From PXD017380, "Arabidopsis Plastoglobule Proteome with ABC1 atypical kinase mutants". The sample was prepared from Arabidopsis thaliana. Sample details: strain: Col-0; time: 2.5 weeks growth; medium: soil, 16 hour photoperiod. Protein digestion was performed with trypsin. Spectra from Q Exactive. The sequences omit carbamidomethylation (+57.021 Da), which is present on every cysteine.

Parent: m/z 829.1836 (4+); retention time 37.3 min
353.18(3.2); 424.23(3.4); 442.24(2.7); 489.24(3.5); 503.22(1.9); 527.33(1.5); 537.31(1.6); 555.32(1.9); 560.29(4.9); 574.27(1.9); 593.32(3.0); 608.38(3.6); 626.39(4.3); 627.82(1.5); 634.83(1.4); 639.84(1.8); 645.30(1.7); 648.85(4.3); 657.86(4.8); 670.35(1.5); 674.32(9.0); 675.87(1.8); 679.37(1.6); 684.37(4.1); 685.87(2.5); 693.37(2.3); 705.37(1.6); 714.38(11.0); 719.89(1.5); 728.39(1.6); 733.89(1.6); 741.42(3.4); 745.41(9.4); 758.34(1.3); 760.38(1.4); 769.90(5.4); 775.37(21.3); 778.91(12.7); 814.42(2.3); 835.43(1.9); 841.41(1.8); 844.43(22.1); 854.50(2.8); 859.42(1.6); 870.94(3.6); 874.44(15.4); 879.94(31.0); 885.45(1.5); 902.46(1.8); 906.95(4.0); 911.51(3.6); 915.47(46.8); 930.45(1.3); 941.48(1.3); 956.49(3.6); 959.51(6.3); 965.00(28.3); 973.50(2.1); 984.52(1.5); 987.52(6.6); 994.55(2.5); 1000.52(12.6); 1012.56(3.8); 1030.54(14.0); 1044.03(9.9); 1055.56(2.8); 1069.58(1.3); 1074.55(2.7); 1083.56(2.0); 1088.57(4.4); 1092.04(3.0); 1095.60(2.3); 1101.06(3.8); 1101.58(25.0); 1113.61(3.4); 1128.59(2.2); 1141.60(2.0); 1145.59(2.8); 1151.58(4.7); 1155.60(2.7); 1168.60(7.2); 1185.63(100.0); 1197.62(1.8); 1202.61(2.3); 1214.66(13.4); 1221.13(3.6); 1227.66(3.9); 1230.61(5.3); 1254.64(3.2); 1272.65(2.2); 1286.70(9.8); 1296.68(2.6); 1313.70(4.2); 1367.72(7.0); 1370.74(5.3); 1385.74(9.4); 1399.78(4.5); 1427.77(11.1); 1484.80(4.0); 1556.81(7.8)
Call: EKVVGIDLGTTNSAVAAMEGGKPTIVTNAEGQR (confidence 99%)
Monoisotopic mass: 3312.6984 Da | Bonds covered: 24 of 32 | Order not shown by the fragments: E1-I6, E30-R33
Assigned peaks:
- 489.24: y4
- 560.29: y5
- 674.32: y6
- 775.37: y7
- 874.44: y8
- 987.52: y9
- 1088.57: y10
- 1185.63: y11
- 593.32: y11²⁺
- 1313.70: y12
- 1370.74: y13
- 685.87: y13²⁺
- 1427.77: y14
- 714.38: y14²⁺
- 1556.81: y15
- 778.91: y15²⁺
- 844.43: y16²⁺
- 879.94: y17²⁺
- 915.47: y18²⁺
- 965.00: y19²⁺
- 1000.52: y20²⁺
- 1044.03: y21²⁺
- 1101.06: y22²⁺
- 1151.58: y23²⁺
- 1230.61: y25²⁺
- 626.39: b6
- 741.42: b7
- 854.50: b8
- 911.51: b9
- 1012.56: b10
- 1113.61: b11
- 1227.66: b12
- 657.86: b13²⁺
- 1385.74: b14
- 693.37: b14²⁺
- 1484.80: b15
- 758.34: y7-NH3
- 1168.60: y11-NH3
- 705.37: y14-H2O²⁺
- 835.43: y16-H2O²⁺
- 906.95: y18-NH3²⁺
- 956.49: y19-NH3²⁺
- 1092.04: y22-H2O²⁺
- 608.38: b6-H2O
- 994.55: b10-H2O
- 1095.60: b11-H2O
- 1296.68: b13-H2O
- 648.85: b13-H2O²⁺
- 1367.72: b14-H2O
- 684.37: b14-H2O²⁺
- 733.89: b15-H2O²⁺
- 769.90: b16-NH3²⁺
- 870.94: b18-NH3²⁺
- 1155.60: b24-NH3²⁺